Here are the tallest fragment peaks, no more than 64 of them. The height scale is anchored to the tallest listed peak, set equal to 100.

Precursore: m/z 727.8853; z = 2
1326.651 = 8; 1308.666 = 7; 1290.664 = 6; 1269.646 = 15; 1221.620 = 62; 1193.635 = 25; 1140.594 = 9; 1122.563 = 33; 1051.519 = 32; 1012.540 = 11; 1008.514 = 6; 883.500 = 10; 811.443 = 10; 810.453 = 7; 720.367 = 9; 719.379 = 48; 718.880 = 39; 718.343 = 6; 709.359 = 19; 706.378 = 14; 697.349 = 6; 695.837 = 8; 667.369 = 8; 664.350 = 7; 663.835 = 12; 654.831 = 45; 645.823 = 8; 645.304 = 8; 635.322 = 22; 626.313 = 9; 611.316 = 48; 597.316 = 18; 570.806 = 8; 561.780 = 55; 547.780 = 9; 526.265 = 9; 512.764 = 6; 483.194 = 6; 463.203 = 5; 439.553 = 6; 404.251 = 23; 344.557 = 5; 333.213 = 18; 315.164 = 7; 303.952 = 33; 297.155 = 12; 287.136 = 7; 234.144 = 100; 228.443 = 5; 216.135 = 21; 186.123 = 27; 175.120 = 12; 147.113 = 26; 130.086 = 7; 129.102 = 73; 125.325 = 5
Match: GKEQERPPEAVSK (prob. 99%)
Calculated monoisotopic mass: 1453.7525 Da; Mass error: +2.4 ppm; Explained intensity: 77%; Bonds covered: 8 of 12; Protein's organism: Homo sapiens; Stretches of unproven order: G1-K2, R6-E9
Matched peaks:
m/z 129.102: y1-H2O
m/z 130.086: y1-NH3
m/z 147.113: y1
m/z 186.123: b2
m/z 216.135: y2-H2O
m/z 234.144: y2
m/z 297.155: b3-H2O
m/z 315.164: b3
m/z 333.213: y3
m/z 404.251: y4
m/z 526.265: b9 2+
m/z 561.780: b10 2+
m/z 570.806: y10 2+
m/z 611.316: b11 2+
m/z 626.313: y11-H2O 2+
m/z 635.322: y11 2+
m/z 645.823: b12-H2O 2+
m/z 654.831: b12 2+
m/z 718.880: prec-H2O 2+
m/z 719.379: prec-NH3 2+
m/z 883.500: y8
m/z 1012.540: y9
m/z 1051.519: b9
m/z 1122.563: b10
m/z 1140.594: y10
m/z 1193.635: a11
m/z 1221.620: b11
m/z 1269.646: y11
m/z 1290.664: b12-H2O
m/z 1308.666: b12

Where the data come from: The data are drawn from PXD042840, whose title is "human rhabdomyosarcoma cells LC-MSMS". The sample derives from Homo sapiens. Sample conditions: strain: RD cell line; EV-A71 strain H; material: cells; medium: DMEM with 2% FBS; treatment: EV-A71 infection + vehicle (PBS); dose: MOI 0.01; time: 24 h. Digest: trypsin. How were the spectra acquired? On Q Exactive HF, using HCD.